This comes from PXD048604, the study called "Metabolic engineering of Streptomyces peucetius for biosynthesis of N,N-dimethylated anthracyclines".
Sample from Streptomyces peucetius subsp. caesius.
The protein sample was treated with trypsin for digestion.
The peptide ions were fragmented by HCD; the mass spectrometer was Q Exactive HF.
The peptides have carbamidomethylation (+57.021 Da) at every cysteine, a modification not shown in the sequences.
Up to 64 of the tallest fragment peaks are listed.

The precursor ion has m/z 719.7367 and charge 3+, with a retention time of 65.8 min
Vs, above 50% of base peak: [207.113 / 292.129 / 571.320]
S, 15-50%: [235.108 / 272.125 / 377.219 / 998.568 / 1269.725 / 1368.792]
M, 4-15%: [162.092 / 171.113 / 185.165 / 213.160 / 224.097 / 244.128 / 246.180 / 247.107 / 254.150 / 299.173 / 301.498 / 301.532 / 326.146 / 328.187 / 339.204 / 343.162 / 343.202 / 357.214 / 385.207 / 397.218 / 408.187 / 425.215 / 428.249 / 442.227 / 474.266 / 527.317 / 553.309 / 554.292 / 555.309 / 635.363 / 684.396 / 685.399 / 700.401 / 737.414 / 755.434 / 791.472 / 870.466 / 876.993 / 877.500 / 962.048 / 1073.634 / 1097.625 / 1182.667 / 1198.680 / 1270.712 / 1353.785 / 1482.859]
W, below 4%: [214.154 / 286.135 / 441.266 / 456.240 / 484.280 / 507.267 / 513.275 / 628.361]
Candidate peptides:
* YAGIGDVIVATVKDAIPGGNVK, probability 99%
Calculated mass: 2156.1841 Da
Backbone bonds with an ion: 14 of 21
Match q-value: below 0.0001
Fragment assignments: 171.113 internal-GI, 185.165 internal-VI-CO, 207.113 a2, 213.160 internal-VI, 235.108 b2, 244.128 internal-KD, 246.180 y2, 272.125 internal-GDV, 292.129 b3, 299.173 internal-AGIG, 326.146 internal-PGGN, 328.187 internal-DVI, 339.204 internal-AIPG, 343.162 internal-GIGD, 343.202 y3-NH3, 385.207 internal-IGDV, 425.215 internal-PGGNV, 428.249 internal-KDAI, 474.266 y5, 554.292 y6-NH3, 571.320 y6, 635.363 y13++, 684.396 y7, 737.414 b15++, 755.434 y8, 870.466 y9, 876.993 y18++, 877.500 y18++ M+1, 962.048 y20++, 998.568 y10, 1097.625 y11, 1198.680 y12, 1269.725 y13, 1270.712 b13-NH3, 1368.792 y14